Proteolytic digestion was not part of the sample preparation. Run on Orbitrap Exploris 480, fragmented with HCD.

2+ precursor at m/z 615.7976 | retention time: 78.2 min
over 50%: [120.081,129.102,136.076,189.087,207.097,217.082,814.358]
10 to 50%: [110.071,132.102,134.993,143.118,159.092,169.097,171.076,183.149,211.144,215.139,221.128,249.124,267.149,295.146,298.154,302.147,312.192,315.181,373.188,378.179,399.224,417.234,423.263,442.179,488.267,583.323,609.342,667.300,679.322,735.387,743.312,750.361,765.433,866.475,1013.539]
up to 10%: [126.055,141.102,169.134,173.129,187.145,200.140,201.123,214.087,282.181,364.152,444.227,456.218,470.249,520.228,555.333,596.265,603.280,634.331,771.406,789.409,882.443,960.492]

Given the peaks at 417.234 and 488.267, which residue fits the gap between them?
The peaks are 71.033 apart, matching alanine (A) with residue mass 71.037.

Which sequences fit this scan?
FFM(ox)PGFAPLTS
Reliability: 0.99
Also possible: none

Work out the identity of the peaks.
Imm-F	120.081
y2-18	189.087
y2	207.097
a2	267.149
internal APL	282.181
b2	295.146
internal PGF	302.147
internal PLT	312.192
internal PGFA	373.188
b3-64	378.179
y4-18	399.224
y4	417.234
b3	442.179
y5	488.267
internal PGFAPL	583.323
b5	596.265
b6-64	679.322
b6	743.312
b7-64	750.361
y8-18	771.406
y8	789.409
b7	814.358
b9-64	960.492

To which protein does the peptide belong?
Tubulin beta-4A chain (TUBB4A, P04350, Homo sapiens), residues 265 to 275 (not unique: other genes encoding it, 7).

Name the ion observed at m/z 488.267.
Ion: y5. m/z: 488.267. Corresponds to the last 5 residues (APLTS), charge 1+.

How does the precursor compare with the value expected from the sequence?
By calculation the m/z is 615.7968, which means an error of +1.3 ppm.

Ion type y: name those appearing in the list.
y2, y4, y5 and y8.